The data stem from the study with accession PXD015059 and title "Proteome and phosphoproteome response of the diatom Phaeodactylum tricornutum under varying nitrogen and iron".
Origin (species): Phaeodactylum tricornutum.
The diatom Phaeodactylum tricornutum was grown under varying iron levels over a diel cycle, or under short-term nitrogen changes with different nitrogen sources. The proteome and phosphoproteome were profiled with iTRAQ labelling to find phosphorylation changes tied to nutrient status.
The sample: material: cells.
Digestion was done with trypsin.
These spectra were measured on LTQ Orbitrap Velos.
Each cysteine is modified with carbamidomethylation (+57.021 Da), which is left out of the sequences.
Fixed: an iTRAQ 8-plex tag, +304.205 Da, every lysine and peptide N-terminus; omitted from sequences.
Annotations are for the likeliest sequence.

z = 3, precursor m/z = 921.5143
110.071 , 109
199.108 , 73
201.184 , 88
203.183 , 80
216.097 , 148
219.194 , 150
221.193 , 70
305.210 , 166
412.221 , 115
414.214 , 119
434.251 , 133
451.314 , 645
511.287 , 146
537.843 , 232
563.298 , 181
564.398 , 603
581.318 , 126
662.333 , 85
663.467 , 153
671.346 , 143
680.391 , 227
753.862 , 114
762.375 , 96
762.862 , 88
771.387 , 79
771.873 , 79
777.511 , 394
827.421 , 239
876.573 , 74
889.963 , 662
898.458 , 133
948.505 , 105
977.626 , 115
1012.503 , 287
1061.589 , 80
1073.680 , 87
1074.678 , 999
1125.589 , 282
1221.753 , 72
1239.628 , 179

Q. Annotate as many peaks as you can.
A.
199.108  internal-PT
216.097  internal-NT
305.210  cleaved tag
434.251  b1
451.314  y1
511.287  internal-PTVNV
537.843  y7(2+)
564.398  y2
581.318  b2
663.467  y3
680.391  b3
777.511  y4
827.421  b4
876.573  y5
898.458  b5
948.505  b6-CH4SO
977.626  y6
1012.503  b6
1061.589  b7-CH4SO
1074.678  y7
1125.589  b7
1221.753  y8
1239.628  b8

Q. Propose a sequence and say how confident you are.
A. EFVM(ox)ANLNTNSFPTVNVIK - very likely